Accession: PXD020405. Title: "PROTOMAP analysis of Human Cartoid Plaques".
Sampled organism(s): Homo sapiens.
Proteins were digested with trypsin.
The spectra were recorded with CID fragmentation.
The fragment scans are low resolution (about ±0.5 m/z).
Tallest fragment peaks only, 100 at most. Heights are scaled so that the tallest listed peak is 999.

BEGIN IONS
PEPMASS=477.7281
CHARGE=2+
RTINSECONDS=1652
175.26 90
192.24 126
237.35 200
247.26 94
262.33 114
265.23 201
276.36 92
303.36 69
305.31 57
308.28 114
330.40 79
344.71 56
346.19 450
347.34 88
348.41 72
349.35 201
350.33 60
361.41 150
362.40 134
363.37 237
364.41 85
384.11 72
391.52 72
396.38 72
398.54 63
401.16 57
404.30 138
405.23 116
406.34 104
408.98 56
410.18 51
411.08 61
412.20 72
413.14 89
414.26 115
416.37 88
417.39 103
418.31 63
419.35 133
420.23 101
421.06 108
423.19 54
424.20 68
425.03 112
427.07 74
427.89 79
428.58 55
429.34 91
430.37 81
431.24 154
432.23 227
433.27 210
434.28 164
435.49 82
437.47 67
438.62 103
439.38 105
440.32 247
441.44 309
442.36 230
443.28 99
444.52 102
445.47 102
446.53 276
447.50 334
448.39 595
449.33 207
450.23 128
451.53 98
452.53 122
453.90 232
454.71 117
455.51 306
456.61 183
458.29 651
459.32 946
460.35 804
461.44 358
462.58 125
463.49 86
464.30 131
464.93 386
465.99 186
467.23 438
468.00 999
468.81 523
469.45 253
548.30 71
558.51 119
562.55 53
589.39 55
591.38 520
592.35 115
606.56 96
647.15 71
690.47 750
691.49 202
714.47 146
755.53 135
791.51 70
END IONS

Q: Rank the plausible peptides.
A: YTVNQC[Propionamide]R
ID confidence: strong, 90%

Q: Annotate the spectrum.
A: 459.32: y3-H2O, 690.47: y5, 591.38: y4, 691.49: y5 iso1, 265.23: b2, 349.35: y2, 592.35: y4 iso1, 247.26: b2-H2O, 175.26: y1, 396.38: y6²⁺, 791.51: y6, 350.33: y2 iso1, 589.39: b5-NH3

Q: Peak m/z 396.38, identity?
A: Ion y6²⁺ is the peak at m/z 396.38: the last 6 residues (TVNQCR), charge 2+.

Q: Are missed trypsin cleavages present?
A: The peptide contains none.

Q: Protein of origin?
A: Ceruloplasmin (CP, P00450), residues 713 to 719.